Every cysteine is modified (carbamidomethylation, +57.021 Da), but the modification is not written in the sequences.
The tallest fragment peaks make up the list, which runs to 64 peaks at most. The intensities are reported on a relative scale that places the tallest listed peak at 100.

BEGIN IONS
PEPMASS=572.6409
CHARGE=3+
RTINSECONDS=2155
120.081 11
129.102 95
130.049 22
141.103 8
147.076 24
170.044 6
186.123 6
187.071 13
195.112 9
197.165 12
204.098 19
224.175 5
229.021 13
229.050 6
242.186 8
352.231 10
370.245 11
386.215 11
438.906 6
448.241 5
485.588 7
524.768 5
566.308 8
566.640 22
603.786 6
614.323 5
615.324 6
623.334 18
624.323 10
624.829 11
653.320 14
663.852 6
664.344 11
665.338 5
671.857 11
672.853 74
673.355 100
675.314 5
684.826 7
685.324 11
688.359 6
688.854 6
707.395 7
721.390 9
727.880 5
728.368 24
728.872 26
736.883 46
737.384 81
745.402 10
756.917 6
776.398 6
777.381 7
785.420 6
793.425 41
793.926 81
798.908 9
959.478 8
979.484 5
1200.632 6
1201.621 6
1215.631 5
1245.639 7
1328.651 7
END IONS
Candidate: KIEAEKGRDAFPVAGQ - 90%
Formula: C75H122N22O24 | Precursor mass error: +0.4 ppm | Share of listed intensity explained: 31% | Cleavages seen: 7 of 15 | Source protein: UV excision repair protein RAD23 homolog A (RAD23A, P54725) | Species: Homo sapiens
Interpreted peaks: [(120.081, "Imm-F"), (130.049, "y1-17"), (147.076, "y1"), (187.071, "y2-17"), (204.098, "y2"), (224.175, "b2-18"), (242.186, "b2"), (566.640, "prec-18^3"), (614.323, "b11-18^2"), (623.334, "b11^2"), (664.344, "y13-18^2"), (671.857, "b12^2"), (673.355, "y13^2"), (721.390, "b13^2"), (728.872, "y14-18^2"), (756.917, "b14^2"), (785.420, "b15^2"), (1245.639, "b11"), (1328.651, "y13-17")]

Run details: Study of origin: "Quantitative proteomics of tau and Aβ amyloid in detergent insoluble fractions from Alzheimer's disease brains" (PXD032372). The analysed material came from Homo sapiens. Conditions of this sample: material: frontal cortex; clinical group: Alzheimer's disease. enzyme=Lys-N. Instrument = Orbitrap Eclipse; fragmentation = HCD.